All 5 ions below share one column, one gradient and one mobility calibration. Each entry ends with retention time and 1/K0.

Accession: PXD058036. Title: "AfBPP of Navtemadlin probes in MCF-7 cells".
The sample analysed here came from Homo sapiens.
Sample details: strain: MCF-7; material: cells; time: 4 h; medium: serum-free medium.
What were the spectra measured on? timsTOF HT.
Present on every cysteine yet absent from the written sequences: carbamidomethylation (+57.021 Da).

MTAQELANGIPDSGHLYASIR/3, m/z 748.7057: 14.8 min, 1/K0 0.904
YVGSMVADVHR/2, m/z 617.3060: 7.3 min, 1/K0 0.936
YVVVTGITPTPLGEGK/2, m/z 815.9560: 14.0 min, 1/K0 1.054
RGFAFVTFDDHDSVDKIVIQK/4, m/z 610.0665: 14.9 min, 1/K0 0.864
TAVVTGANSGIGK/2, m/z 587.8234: 5.6 min, 1/K0 0.865